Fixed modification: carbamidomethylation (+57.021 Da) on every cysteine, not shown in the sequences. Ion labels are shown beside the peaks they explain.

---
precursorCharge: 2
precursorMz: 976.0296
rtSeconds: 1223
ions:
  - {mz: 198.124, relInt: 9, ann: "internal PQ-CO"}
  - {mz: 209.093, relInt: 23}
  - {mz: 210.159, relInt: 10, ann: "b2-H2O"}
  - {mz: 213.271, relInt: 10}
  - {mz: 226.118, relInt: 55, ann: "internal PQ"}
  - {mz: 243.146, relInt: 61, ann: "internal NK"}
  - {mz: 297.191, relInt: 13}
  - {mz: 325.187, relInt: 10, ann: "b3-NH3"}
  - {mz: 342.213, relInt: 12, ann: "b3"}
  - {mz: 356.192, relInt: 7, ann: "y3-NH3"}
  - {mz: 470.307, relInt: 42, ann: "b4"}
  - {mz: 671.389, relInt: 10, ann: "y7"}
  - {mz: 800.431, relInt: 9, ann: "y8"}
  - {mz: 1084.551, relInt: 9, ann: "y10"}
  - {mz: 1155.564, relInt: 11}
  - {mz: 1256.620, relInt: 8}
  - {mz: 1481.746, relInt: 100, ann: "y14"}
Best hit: KVNKPQTAHFEAAGVTPR, high
Molecular formula: C86H139N27O25
Error: +0.6 ppm
Neutral mass: 1950.045 Da
Order not fixed by the main ion series: K1-N3, P5-A8, H9-F10, A12-R18

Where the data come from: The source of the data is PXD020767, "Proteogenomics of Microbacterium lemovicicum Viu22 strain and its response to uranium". The biological material was derived from Microbacterium sp. LEw-1055. Sample conditions: strain: Viu22. Proteins were cut into peptides with trypsin. Data were collected on Q Exactive HF.